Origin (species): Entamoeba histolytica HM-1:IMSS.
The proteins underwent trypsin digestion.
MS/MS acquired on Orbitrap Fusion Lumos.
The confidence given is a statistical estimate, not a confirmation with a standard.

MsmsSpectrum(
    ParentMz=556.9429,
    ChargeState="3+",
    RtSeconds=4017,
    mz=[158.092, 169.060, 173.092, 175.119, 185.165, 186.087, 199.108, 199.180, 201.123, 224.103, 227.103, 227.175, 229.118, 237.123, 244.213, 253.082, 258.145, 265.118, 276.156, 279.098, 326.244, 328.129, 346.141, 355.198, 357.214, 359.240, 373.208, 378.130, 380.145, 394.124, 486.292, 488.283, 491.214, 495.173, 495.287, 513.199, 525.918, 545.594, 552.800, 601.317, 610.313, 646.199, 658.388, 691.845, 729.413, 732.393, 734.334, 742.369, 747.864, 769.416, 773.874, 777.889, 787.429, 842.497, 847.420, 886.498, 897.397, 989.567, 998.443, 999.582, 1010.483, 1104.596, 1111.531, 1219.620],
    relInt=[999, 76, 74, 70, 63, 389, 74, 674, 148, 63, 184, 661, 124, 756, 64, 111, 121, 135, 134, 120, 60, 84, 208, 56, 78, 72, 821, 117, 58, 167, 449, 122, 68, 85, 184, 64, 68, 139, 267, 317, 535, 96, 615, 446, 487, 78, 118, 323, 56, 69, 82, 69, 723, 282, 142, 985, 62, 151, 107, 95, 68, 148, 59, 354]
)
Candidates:
- NATYDDFLKDLPEK (0.99)
Modified residues: none; Formula: C75H113N17O26; Theoretical neutral mass: 1667.8043 Da; Precursor error: +1.6 ppm; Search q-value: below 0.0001
Assignments:
ion	m/z
a(2)	158.092
b(2)-NH3	169.060
AT internal	173.092
b(2)	186.087
PE-CO internal	199.108
DL-CO internal	201.123
PE internal	227.103
DL internal	229.118
TY-CO internal	237.123
y(2)-H2O	258.145
TY internal	265.118
y(2)	276.156
YD internal	279.098
y(3)-H2O	355.198
LKD internal	357.214
y(3)	373.208
DDF internal	378.130
TYD internal	380.145
YDD internal	394.124
y(4)	486.292
DDFL internal	491.214
TYDD internal	495.173
y(8) 2+	495.287
y(9) 2+	552.800
y(5)	601.317
y(10) 2+	610.313
y(11) 2+	691.845
y(6)	729.413
y(12) 2+	742.369
y(13) 2+	777.889
y(7)	842.497
y(8)	989.567
y(9)	1104.596
y(10)	1219.620
Probably mixed in: LLVEGIELAR (2+, m/z 556.84): y(1) 175.119, b(2) 227.175, b(3) 326.244, y(3) 359.240, y(4) 488.283, y(6) 658.388, y(7) 787.429, y(8) 886.498, y(9) 999.582